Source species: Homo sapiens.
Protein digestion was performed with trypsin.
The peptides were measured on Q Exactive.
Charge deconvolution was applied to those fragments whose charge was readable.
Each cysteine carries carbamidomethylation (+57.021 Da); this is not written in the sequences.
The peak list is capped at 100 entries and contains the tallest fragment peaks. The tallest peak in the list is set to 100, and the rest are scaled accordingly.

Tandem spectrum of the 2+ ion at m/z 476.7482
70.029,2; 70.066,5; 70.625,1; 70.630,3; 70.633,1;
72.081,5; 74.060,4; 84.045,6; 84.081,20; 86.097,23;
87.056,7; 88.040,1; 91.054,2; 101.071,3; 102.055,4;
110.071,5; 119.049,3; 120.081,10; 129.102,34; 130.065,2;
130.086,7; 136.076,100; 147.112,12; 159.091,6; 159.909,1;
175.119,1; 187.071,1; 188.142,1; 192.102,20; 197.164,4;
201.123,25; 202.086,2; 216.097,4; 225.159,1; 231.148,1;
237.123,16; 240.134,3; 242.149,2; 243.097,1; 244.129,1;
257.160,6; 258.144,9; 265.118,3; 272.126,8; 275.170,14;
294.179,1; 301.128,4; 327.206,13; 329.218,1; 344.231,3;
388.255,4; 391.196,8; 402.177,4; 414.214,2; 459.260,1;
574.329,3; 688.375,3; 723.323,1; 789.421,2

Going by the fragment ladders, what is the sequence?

The precursor at m/z 476.7482 with charge 2+ has a neutral mass of 951.482 Da.

Stepping through the y ions from the C-terminus, beginning from water plus a proton (19.018):
y1 147.112: +128.094 = K
y2 275.170: +128.058 = Q
y3 388.255: +113.085 = L/I
y4 574.329: +186.074 = W
y5 688.375: +114.046 = N
y6 789.421: +101.046 = T
Last y -> MH+ (whole peptide): 163.07 = Y

YTNWIQK is the matched peptide, and its calculated mass is 951.481 Da. The ladders do not distinguish L from I.

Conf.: near certain, 99%
Annotated peaks: 147.112 y1 | 275.170 y2 | 388.255 y3 | 574.329 y4 | 688.375 y5 | 789.421 y6 | 265.118 b2 | 129.102 y1-H2O | 130.086 y1-NH3 | 257.160 y2-H2O | 258.144 y2-NH3 | 237.123 a2 | 216.097 internal TN | 242.149 internal IQ | 301.128 internal NW | 402.177 internal TNW | 414.214 internal NWI | 74.060 T immonium | 84.045 Q-NH3 immonium | 84.081 K-NH3 immonium | 86.097 L/I immonium | 87.056 N immonium | 101.071 Q immonium | 136.076 Y immonium | 159.091 W immonium